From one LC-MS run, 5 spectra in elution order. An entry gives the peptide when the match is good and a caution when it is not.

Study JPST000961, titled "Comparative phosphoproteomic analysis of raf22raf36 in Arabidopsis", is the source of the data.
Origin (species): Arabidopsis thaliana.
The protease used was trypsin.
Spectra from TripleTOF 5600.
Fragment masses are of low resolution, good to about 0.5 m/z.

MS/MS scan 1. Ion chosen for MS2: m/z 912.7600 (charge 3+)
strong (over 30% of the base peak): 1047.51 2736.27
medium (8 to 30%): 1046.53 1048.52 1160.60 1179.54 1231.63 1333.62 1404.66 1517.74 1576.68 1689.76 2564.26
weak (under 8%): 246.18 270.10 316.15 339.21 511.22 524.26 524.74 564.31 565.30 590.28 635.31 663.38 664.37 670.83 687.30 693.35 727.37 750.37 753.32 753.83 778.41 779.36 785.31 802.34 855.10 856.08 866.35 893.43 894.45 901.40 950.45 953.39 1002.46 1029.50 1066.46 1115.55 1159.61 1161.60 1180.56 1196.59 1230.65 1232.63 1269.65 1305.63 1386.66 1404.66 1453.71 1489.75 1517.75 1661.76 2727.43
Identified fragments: 1047.51 -> y9 | 524.26 -> y9++ | 1333.62 -> b12 | 1404.66 -> b13 | 1689.76 -> b16 | 1231.63 -> b23++ | 693.35 -> b6-H3PO4 | 950.45 -> b9-H3PO4 | 1305.63 -> a12 | 1661.76 -> a16
Best candidate: M[Oxidation]YSLIS[Phospho]AADADVANGNVTDALLC[Carbamidomethyl]KK
Confidence in the match: 0.55
Next best: M[Oxidation]YS[Phospho]LISAADADVANGNVTDALLC[Carbamidomethyl]KK (0.15); M[Oxidation]YSLISAADADVANGNVT[Phospho]DALLC[Carbamidomethyl]KK (0.15); another sequence or form (0.15)

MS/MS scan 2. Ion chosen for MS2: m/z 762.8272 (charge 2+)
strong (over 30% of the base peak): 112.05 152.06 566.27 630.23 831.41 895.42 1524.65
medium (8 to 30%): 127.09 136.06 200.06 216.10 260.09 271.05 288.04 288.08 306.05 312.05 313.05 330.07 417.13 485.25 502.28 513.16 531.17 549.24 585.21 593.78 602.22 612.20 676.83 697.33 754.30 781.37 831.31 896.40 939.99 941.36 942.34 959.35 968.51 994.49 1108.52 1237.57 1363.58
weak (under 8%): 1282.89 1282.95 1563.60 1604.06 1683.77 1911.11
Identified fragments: 288.08 -> y2 | 994.49 -> y8 | 1108.52 -> y9 | 612.20 -> y10++ | 1237.57 -> b10 | 271.05 -> y2-NH3 | 513.16 -> b4-H2O | 417.13 -> b3 or y3 | 531.17 -> b4 or y4
Best candidate: [Acetyl]-MQDNTSM[Oxidation]QNEIR
Confidence in the match: 0.90
Modified residues: acetylation on the N-terminus and oxidation on M7 | Mass error: +3.5 ppm | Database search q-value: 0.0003 | Residues whose order the peaks leave open: M1-Q2, T5-E10, I11-R12

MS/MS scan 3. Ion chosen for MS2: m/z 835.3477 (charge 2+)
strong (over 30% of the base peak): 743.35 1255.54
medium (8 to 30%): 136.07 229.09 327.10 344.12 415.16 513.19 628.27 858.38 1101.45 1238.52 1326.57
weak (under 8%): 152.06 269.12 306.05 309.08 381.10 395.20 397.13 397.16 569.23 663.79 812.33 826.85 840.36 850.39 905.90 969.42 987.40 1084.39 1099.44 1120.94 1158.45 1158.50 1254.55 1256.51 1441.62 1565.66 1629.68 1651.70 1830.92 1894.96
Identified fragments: 395.20 -> y3 | 743.35 -> y7 | 1254.55 -> y12 | 628.27 -> y12++ | 663.79 -> y13++ | 229.09 -> b2 | 344.12 -> b3 | 415.16 -> b4 | 569.23 -> b6 | 812.33 -> b8 | 840.36 -> y8-NH3 | 969.42 -> y9-NH3 | 327.10 -> b3-NH3 | 397.13 -> b4-H2O | 136.07 -> Imm-Y
Best candidate: NNDAPGNENGFSGGYR via the M+1 peak
Confidence in the match: 0.85
Next best: another sequence or form (0.15)
Modified residues: none | Residues whose order the peaks leave open: P5-G6, N7-E8, G10-G13, G14-R16

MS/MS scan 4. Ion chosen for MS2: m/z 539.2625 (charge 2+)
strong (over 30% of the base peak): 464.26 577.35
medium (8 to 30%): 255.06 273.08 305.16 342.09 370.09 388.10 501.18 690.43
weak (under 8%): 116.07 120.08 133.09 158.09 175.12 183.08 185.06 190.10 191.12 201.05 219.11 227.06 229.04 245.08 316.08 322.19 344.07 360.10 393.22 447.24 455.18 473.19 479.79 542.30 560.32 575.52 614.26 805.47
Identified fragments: 175.12 -> y1 | 464.26 -> y3 | 577.35 -> y4 | 690.43 -> y5 | 805.47 -> y6 | 273.08 -> b2 | 388.10 -> b3 | 501.18 -> b4 | 614.26 -> b5 | 158.09 -> y1-NH3 | 447.24 -> y3-NH3 | 560.32 -> y4-NH3 | 255.06 -> b2-H2O | 370.09 -> b3-H2O | 245.08 -> a2 | 360.10 -> a3
Best candidate: [Acetyl]-MVDLLEC[Carbamidomethyl]R
Confidence in the match: 0.90
Modified residues: acetylation on the N-terminus and carbamidomethylation on C7 | Mass error: +10.2 ppm | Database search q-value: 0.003 | Residues whose order the peaks leave open: M1-V2, E6-C7

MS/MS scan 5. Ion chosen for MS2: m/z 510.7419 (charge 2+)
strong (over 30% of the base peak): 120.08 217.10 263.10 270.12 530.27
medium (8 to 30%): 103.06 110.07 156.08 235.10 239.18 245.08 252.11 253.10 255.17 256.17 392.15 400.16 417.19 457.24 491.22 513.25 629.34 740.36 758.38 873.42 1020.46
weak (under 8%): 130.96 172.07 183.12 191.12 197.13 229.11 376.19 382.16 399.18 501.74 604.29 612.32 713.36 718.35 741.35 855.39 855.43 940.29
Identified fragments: 417.19 -> y3 | 530.27 -> y4 | 629.34 -> y5 | 758.38 -> y6 | 873.42 -> y7 | 263.10 -> b2 | 392.15 -> b3 | 491.22 -> b4 | 604.29 -> b5 | 399.18 -> y3-H2O | 400.16 -> y3-NH3 | 513.25 -> y4-NH3 | 612.32 -> y5-NH3 | 740.36 -> y6-H2O | 855.39 -> y7-H2O | 245.08 -> b2-H2O | 120.08 -> a1 | 235.10 -> a2 | 501.74 -> p-H2O++
Best candidate: M[Oxidation]DEVIQNR
Confidence in the match: 0.55
Next best: M[Oxidation]DVEIQNR (0.20); another sequence or form (0.25)